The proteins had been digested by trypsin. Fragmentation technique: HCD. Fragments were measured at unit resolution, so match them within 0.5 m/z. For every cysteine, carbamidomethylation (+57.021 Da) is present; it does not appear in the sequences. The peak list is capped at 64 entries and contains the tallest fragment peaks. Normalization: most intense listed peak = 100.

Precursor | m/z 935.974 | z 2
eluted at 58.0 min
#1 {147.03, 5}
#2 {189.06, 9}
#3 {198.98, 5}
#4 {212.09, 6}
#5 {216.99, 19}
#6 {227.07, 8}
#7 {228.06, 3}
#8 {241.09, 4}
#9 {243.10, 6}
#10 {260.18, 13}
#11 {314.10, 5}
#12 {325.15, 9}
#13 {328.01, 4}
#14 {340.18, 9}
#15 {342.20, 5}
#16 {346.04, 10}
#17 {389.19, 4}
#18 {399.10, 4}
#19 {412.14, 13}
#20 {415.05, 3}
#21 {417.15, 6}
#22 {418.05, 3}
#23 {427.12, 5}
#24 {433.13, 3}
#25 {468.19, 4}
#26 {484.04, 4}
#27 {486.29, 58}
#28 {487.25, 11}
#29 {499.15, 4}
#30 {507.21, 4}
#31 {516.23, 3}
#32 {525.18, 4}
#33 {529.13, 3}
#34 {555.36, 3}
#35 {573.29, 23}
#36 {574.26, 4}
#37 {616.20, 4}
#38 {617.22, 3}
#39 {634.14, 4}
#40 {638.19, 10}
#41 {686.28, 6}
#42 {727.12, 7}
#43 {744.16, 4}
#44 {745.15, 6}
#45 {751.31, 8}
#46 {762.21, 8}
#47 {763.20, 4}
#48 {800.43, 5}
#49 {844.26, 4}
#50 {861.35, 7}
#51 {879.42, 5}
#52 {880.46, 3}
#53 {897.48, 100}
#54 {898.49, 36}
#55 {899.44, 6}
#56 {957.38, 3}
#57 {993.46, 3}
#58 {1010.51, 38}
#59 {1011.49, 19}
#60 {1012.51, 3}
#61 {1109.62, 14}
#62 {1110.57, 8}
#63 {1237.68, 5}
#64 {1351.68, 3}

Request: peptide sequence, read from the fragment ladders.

The precursor m/z of 935.974 at charge 2+ translates to a neutral mass of 1869.933 Da.

y series (read from the C-terminus; start 19.018, water plus a proton):
y1 147.03: +128.01 = K/Q
y2 260.18: +113.15 = L/I
y3 389.19: +129.01 = E
y4 486.29: +97.10 = P
y5 573.29: +87.00 = S
y6 686.28: +112.99 = L/I
y7 800.43: +114.15 = N
y8 897.48: +97.05 = P
y9 1010.51: +113.03 = L/I
y10 1109.62: +99.11 = V
y11 1237.68: +128.06 = K/Q
y12 1351.68: +114.00 = N
Going from the last y ion to the whole peptide (MH+): 519.26 = an open gap

Beginning at a proton (1.007), read the b ions from the N-terminus:
b2 216.99: +215.98 = a gap that could be D + T, or E + S
b3 346.04: +129.05 = E
b4 433.13: +87.09 = S
b6 634.14: +201.01 = a gap that could be N + S
b7 762.21: +128.07 = K/Q
b8 861.35: +99.14 = V

b 433.13 plus y 1351.68 differs from the neutral mass plus two protons by 87.14 = S

Partial sequence: [215.98 Da]ESSN(K/Q)VLPNLSPEL(K/Q). L = Leu or Ile.

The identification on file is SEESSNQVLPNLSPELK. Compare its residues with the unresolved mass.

215.98 = SE (calculated 216.075)
Calculated mass 1869.932 Da; observed 1869.933 Da.

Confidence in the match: confident, 99%
Matched peaks: y1 at 147.03, a2 at 189.06, b2-H2O at 198.98, b2 at 216.99, y2-NH3 at 243.10, y2 at 260.18, b3-H2O at 328.01, b3 at 346.04, y3 at 389.19, b4-H2O at 415.05, b4 at 433.13, y4-H2O at 468.19, y4 at 486.29, y4+i at 487.25, y5 at 573.29, y5+i at 574.26, b6-H2O at 616.20, b6 at 634.14, y6 at 686.28, b7-H2O at 744.16, b7-NH3 at 745.15, b7 at 762.21, b7+i at 763.20, y7 at 800.43, b8-NH3 at 844.26, b8 at 861.35, y8-H2O at 879.42, y8 at 897.48, y8+i at 898.49, b9-NH3 at 957.38, y9-NH3 at 993.46, y9 at 1010.51, y9+i at 1011.49, y10 at 1109.62, y10+i at 1110.57, y11 at 1237.68, y12 at 1351.68